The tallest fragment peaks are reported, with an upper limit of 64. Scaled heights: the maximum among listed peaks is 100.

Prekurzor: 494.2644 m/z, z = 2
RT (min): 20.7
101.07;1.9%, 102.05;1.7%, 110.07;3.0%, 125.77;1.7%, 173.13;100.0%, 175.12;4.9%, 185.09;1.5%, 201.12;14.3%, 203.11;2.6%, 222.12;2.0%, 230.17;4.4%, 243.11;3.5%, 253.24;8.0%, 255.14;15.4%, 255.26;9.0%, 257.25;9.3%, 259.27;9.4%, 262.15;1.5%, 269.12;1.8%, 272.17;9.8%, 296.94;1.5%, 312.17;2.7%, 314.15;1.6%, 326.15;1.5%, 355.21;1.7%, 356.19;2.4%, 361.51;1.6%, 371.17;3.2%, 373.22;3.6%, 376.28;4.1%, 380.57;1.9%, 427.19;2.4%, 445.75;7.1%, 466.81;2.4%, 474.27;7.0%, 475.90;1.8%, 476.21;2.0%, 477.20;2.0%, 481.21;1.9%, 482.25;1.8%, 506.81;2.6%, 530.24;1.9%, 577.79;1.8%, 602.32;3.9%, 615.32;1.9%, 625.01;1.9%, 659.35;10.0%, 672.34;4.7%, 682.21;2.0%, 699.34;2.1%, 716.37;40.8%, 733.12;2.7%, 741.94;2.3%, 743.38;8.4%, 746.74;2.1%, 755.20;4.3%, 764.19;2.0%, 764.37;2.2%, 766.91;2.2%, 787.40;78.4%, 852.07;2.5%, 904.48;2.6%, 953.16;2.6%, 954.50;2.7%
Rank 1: SIAGGQTTPR
Chance of being right: 99%
Modifications: none | Precursor error: -0.3 ppm | Share of listed intensity explained: 67% | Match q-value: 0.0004
Explained peaks: y1 (175.12); y2 (272.17); y3 (373.22); y4 (474.27); y5 (602.32); y6 (659.35); y8 (787.40); b2 (201.12); b8 (716.37); y2-NH3 (255.14); y3-H2O (355.21); y3-NH3 (356.19); b8-NH3 (699.34); a2 (173.13); internal-GGQ (243.11); internal-AGGQ (314.15); imm. Q (101.07)

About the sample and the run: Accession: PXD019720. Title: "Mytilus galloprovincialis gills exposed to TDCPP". The biological source of the sample is Mytilus galloprovincialis. Recorded for this sample: run type: fraction series; material: gills; mixed conditions: control, solvent control (acetone) and TDCPP 10 µg/L at 7 and 28 days; extract: high pH reversed-phase peptide fraction; fraction: fraction 1. Proteolysis was carried out with trypsin. These spectra were measured on LTQ Orbitrap Elite.